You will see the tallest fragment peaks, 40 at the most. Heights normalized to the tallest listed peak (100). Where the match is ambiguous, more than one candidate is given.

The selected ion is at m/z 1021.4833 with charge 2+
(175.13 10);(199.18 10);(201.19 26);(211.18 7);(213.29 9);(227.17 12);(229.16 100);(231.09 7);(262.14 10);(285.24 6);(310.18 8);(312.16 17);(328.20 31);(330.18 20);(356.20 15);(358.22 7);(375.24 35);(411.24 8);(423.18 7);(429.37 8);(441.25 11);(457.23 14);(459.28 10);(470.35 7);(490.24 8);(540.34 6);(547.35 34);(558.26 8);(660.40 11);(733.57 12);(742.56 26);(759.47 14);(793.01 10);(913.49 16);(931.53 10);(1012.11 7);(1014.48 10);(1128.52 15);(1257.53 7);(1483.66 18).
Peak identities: 175.13 [y1], 262.14 [y2], 375.24 [y3], 490.24 [y4], 547.35 [y5], 660.40 [y6], 759.47 [y7], 931.53 [y9], 229.16 [b2], 328.20 [b3], 457.23 [b4], 558.26 [b5], 913.49 [b8], 358.22 [y3-NH3], 1014.48 [y10-H2O], 211.18 [b2-H2O], 310.18 [b3-H2O], 540.34 [b5-H2O], 201.19 [a2]
Peptide candidates:
- VEVETPEEN(-nh3)TGDVIGDLSR	70%
Measured neutral mass: 2040.952 Da

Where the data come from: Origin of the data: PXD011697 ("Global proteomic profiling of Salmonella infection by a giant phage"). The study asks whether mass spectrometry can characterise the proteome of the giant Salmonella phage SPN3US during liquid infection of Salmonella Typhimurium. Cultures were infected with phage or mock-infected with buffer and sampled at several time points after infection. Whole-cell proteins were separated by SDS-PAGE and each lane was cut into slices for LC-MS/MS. Conditions of this sample: organism: Salmonella enterica serovar Typhimurium; material: cells; medium: M9CA medium with glucose. Protein cleavage by trypsin. The mass spectrometer was Orbitrap Fusion Lumos. Low-resolution MS/MS; allow 0.5 m/z on fragment masses.